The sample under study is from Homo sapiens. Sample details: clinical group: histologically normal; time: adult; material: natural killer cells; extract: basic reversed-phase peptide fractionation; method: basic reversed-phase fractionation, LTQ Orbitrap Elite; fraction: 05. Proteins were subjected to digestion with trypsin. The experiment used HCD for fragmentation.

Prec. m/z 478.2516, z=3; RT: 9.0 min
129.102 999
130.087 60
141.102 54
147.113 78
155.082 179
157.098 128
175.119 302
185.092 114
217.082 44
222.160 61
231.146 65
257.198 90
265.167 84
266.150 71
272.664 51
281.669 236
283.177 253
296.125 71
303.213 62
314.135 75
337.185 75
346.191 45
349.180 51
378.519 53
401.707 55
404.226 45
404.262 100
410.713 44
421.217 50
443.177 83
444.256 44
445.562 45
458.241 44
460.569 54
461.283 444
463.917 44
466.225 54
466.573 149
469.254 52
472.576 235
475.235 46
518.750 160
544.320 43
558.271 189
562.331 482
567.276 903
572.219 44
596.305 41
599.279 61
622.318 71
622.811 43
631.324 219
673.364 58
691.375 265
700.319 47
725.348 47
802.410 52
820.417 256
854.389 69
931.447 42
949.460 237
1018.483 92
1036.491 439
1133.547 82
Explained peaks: [(175.119, "y1"), (303.213, "y2"), (404.262, "y3"), (461.283, "y4"), (231.146, "y4++"), (562.331, "y5"), (281.669, "y5++"), (691.375, "y6"), (346.191, "y6++"), (820.417, "y7"), (410.713, "y7++"), (949.460, "y8"), (475.235, "y8++"), (1036.491, "y9"), (518.750, "y9++"), (1133.547, "y10"), (567.276, "y10++"), (378.519, "y10+++"), (631.324, "y11++"), (421.217, "y11+++"), (444.256, "y4-NH3"), (544.320, "y5-H2O"), (272.664, "y5-H2O++"), (673.364, "y6-H2O"), (337.185, "y6-H2O++"), (802.410, "y7-H2O"), (401.707, "y7-H2O++"), (931.447, "y8-H2O"), (466.225, "y8-H2O++"), (1018.483, "y9-H2O"), (558.271, "y10-H2O++"), (622.318, "y11-H2O++"), (622.811, "y11-NH3++"), (283.177, "b2-NH3"), (596.305, "b5-NH3"), (725.348, "b6-NH3"), (854.389, "b7-NH3"), (472.576, "p-NH3+++"), (157.098, "int. PS-CO"), (185.092, "int. PS"), (217.082, "int. SE"), (296.125, "int. PSE-H2O"), (314.135, "int. PSE"), (443.177, "int. PSEE"), (572.219, "int. PSEEE")]
Best match: [Carbamyl]-KKPSEEETGTKR (secure, 99%)
Modifications: carbamylation on the N-terminus; Calculated monoisotopic mass: 1431.7318 Da; Precursor error: +0.8 ppm; Backbone bonds with an ion: 11 of 11; Species: Homo sapiens; Precursor neutral mass: 1431.733 Da